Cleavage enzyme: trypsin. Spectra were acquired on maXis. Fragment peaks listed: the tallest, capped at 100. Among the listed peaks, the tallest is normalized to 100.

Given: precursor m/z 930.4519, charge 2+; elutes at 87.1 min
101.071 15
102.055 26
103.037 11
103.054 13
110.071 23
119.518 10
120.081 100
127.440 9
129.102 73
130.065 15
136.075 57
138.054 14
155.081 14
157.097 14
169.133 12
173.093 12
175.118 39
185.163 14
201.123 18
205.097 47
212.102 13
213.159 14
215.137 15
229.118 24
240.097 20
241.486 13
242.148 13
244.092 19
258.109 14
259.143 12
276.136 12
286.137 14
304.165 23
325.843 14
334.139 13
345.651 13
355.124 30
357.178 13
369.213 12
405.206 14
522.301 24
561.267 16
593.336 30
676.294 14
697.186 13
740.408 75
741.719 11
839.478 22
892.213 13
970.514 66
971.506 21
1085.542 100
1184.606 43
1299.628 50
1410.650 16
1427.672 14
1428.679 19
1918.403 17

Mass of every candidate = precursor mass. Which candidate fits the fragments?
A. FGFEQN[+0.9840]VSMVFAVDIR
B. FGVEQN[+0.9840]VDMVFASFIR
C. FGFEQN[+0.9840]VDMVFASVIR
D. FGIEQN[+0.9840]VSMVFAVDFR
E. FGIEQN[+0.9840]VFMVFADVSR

(B)

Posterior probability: 0.99
Labelled peaks: {"immonium Q": 101.071, "immonium E": 102.055, "immonium F": 120.081, "int. GV-CO": 129.102, "int. GV": 157.097, "y1": 175.118, "int. VE-CO": 201.123, "b2": 205.097, "int. VE": 229.118, "int. EQ-H2O": 240.097, "int. QN[+0.9840]": 244.092, "int. EQ": 258.109, "int. GVE": 286.137, "b3": 304.165, "int. VEQ": 357.178, "y4": 522.301, "b5": 561.267, "y5": 593.336, "b6": 676.294, "y6": 740.408, "y7": 839.478, "y8": 970.514, "y9": 1085.542, "y10": 1184.606, "y11": 1299.628, "y12-NH3": 1410.650, "y12": 1427.672, "y12 M+1": 1428.679}